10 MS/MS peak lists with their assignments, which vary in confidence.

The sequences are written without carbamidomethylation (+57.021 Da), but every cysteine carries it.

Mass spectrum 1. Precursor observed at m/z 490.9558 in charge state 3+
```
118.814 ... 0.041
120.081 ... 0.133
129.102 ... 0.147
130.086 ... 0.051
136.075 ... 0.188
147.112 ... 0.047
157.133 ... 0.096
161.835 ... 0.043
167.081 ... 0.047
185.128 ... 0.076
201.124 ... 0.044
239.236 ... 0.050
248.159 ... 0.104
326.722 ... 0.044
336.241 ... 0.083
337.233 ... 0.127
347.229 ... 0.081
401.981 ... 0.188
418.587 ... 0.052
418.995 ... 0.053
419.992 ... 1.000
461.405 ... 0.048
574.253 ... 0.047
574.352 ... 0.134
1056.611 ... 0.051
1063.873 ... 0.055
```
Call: LATPSVGGTINIVTK - 0.90
Mods: none | Calculated monoisotopic mass: 1469.8453 Da | Explained intensity: 24% | Observed mass: 1469.846 Da
Peak assignments: 147.112 (y1), 248.159 (y2), 347.229 (y3), 574.352 (y5), 185.128 (b2), 129.102 (y1-H2O), 130.086 (y1-NH3), 157.133 (a2)

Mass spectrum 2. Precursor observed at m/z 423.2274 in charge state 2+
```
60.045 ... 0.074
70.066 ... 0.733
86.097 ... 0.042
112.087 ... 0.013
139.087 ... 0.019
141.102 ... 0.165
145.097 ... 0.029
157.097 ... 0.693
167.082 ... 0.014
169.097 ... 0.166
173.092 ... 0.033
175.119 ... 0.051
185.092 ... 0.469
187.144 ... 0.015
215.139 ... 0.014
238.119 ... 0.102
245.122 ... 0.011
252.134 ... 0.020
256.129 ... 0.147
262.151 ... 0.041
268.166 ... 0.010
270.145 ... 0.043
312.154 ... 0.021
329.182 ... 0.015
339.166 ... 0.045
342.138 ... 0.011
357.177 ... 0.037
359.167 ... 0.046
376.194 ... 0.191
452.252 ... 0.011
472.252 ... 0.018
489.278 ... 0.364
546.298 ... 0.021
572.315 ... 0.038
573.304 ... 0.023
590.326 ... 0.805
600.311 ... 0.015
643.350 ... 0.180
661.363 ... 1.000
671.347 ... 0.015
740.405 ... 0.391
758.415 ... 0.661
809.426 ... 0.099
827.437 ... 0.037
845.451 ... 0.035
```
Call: INELNSR - 0.45; or INENLSR - 0.25
Observed mass: 844.440 Da
Peak assignments (first sequence): 175.119 (y1), 262.151 (y2), 376.194 (y3), 489.278 (y4), 357.177 (b3), 245.122 (y2-NH3), 359.167 (y3-NH3), 472.252 (y4-NH3), 600.311 (y5-H2O), 339.166 (b3-H2O), 452.252 (b4-H2O), 329.182 (a3), 845.451 (parent), 60.045 (imm S), 86.097 (imm L/I), 112.087 (imm R-NH3)

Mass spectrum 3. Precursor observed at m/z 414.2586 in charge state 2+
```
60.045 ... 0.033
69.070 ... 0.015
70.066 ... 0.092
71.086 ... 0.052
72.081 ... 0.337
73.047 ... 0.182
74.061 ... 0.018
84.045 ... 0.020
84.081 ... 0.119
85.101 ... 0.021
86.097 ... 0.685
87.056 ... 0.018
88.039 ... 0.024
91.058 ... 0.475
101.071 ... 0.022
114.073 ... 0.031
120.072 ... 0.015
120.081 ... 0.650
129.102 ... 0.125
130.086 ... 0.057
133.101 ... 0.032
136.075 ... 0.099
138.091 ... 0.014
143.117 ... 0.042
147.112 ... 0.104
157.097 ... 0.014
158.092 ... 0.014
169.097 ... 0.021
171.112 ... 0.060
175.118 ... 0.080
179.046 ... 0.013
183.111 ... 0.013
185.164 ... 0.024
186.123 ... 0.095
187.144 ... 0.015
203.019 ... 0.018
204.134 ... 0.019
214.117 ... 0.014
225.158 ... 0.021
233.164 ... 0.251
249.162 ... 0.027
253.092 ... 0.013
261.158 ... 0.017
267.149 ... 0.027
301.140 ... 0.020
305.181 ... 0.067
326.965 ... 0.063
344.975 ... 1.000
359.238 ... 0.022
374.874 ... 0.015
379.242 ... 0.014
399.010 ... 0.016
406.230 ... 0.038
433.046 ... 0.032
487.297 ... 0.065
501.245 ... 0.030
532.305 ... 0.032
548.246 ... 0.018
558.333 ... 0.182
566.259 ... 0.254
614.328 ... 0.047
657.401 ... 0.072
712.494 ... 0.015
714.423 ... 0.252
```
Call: IGVAQALR - 0.99
Mods: none | Calculated monoisotopic mass: 826.5025 Da | Explained intensity: 29% | Observed mass: 826.503 Da
Peak assignments: 175.118 (y1), 359.238 (y3), 487.297 (y4), 558.333 (y5), 657.401 (y6), 714.423 (y7), 171.112 (b2), 158.092 (y1-NH3), 143.117 (a2), 72.081 (imm V), 84.045 (imm Q-NH3), 86.097 (imm L/I), 101.071 (imm Q)

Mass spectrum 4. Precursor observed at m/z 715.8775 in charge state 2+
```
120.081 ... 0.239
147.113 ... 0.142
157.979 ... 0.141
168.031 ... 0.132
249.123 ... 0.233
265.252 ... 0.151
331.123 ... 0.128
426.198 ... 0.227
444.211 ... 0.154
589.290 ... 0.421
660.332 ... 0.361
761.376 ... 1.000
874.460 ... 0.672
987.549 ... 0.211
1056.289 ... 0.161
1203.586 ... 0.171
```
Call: INDTLLTAPTSER - 0.90
Mods: none | Calculated monoisotopic mass: 1429.7413 Da | Explained intensity: 70% | Observed mass: 1429.740 Da
Peak assignments: 589.290 (y5), 660.332 (y6), 761.376 (y7), 874.460 (y8), 987.549 (y9), 444.211 (b4), 426.198 (b4-H2O), 331.123 (NDT internal)

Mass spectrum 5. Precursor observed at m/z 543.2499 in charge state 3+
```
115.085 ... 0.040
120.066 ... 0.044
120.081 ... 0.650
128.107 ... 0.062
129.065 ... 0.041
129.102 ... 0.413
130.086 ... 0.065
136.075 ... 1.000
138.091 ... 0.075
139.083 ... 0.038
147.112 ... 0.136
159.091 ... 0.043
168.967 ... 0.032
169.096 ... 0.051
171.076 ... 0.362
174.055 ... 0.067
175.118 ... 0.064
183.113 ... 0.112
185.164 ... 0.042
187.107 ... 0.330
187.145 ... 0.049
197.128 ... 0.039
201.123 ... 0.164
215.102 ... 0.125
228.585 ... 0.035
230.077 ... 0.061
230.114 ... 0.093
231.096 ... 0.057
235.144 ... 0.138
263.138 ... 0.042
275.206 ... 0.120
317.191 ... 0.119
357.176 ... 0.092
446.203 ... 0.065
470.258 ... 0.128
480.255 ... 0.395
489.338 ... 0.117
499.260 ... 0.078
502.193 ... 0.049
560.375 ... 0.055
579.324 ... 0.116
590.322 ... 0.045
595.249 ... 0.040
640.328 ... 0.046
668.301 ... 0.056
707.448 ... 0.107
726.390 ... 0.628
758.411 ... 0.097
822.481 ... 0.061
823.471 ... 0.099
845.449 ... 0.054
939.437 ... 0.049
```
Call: DVDNDGNTAFVYAAR - 0.90
Mods: none | Calculated monoisotopic mass: 1626.7274 Da | Explained intensity: 52% | Source protein: Ankyrin (Fjoh_4067, A5FCJ6) | Residues: 189-203 | Observed mass: 1626.728 Da
Peak assignments: 175.118 (y1), 317.191 (y3), 480.255 (y4), 579.324 (y5), 726.390 (y6), 215.102 (b2), 187.107 (a2), 230.077 (DN internal), 235.144 (VY-CO internal), 263.138 (VY internal), 120.081 (imm F), 136.075 (imm Y)

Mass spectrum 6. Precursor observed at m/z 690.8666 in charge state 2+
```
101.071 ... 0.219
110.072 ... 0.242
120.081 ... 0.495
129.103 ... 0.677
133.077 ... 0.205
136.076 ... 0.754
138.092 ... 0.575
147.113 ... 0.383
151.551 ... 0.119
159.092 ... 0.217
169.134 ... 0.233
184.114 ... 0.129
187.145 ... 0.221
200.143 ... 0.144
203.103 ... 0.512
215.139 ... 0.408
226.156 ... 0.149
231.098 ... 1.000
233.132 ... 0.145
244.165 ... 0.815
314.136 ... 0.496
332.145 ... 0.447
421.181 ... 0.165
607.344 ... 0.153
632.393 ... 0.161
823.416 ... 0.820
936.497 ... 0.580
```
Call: TETLLSESYLPK - 0.99
Mods: none | Calculated monoisotopic mass: 1379.7184 Da | Explained intensity: 71% | Source protein: DNA-binding beta-propeller fold protein YncE (SAMN05444388_10112, A0A1M5FMB6) | Residues: 306-317 | Observed mass: 1379.719 Da
Peak assignments: 147.113 (y1), 244.165 (y2), 607.344 (y5), 823.416 (y7), 936.497 (y8), 231.098 (b2), 332.145 (b3), 129.103 (y1-H2O), 226.156 (y2-H2O), 314.136 (b3-H2O), 203.103 (a2), 187.145 (TL-CO internal), 215.139 (TL internal), 136.076 (imm Y)

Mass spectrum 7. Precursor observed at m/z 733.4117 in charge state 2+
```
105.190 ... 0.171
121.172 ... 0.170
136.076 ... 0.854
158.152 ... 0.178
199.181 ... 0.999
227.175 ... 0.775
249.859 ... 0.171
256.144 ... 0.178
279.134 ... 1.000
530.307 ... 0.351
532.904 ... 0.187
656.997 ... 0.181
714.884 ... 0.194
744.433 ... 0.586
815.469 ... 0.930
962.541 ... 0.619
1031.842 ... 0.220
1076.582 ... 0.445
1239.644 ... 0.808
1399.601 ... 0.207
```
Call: ILYNFATLLQNR - 0.99
Mods: none | Calculated monoisotopic mass: 1464.8089 Da | Explained intensity: 69% | Source protein: Por secretion system C-terminal sorting domain-containing protein (SAMN05444388_10840, A0A1M5R791) | Residues: 228-239 | Observed mass: 1464.809 Da
Peak assignments: 530.307 (y4), 744.433 (y6), 815.469 (y7), 962.541 (y8), 1076.582 (y9), 1239.644 (y10), 227.175 (b2), 199.181 (a2), 136.076 (imm Y)

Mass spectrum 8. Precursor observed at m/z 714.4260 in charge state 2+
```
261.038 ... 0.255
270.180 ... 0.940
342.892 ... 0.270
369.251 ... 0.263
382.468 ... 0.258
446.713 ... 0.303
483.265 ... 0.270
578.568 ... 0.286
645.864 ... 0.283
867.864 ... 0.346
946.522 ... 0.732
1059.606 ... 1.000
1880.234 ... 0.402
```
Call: GVIVINATTLAVEK - 0.60
Observed mass: 1426.837 Da
Peak assignments: 946.522 (y9), 1059.606 (y10), 270.180 (b3), 369.251 (b4)

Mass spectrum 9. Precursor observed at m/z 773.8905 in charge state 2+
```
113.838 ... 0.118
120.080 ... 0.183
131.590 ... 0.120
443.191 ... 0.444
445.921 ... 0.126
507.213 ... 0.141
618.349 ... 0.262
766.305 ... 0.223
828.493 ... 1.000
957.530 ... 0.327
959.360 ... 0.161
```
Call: [Gln->pyro-Glu]-QTFTEEPITQTIR - 0.90
Mods: cyclisation to pyroglutamate on the N-terminus | Calculated monoisotopic mass: 1545.7675 Da | Explained intensity: 71% | Source protein: Predicted Zn-dependent peptidase (SAMN05444388_101390, A0A1M6R2U3) | Residues: 236-248 | Observed mass: 1545.766 Da
Peak assignments: 618.349 (y5), 828.493 (y7), 957.530 (y8), 443.191 (b4-H2O), 120.080 (imm F)

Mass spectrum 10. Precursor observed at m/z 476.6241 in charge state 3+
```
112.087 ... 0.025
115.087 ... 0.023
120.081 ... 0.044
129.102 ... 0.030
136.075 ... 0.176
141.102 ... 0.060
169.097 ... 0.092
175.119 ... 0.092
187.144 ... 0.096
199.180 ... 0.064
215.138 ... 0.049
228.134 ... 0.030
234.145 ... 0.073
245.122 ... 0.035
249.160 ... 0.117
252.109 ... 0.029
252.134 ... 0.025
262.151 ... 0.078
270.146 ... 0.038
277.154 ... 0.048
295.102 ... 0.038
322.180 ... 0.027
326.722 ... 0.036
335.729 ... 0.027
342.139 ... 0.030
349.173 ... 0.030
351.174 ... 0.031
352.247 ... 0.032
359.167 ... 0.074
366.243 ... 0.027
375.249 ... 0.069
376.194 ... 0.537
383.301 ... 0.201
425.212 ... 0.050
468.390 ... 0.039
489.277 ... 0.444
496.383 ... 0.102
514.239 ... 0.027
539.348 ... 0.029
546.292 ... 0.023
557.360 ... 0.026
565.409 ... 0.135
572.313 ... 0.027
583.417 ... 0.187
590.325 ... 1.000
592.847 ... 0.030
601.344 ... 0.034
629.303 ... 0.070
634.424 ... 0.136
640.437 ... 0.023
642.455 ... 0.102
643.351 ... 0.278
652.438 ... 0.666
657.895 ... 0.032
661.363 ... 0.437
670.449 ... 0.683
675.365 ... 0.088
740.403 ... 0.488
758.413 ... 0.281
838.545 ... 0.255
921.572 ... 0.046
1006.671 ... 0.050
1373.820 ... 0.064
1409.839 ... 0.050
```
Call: LLEGKVAIITGASR - 0.90
Mods: none | Calculated monoisotopic mass: 1426.8508 Da | Explained intensity: 5% | Observed mass: 1426.850 Da
Peak assignments: 175.119 (y1), 262.151 (y2), 601.344 (y12++), 657.895 (y13++), 245.122 (y2-NH3), 592.847 (y12-NH3++), 539.348 (b11-H2O++), 199.180 (a2), 112.087 (imm R-NH3)

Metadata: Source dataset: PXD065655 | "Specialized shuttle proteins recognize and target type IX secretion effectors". This one is from Flavobacterium johnsoniae. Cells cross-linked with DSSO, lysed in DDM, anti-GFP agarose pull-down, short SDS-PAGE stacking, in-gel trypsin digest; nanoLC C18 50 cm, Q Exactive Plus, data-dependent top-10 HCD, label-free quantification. Digestion protease: trypsin. Acquisition was done on Q Exactive Plus. Peaks come from MaxQuant's processed lists, in which most multiply charged fragments are given as 1+.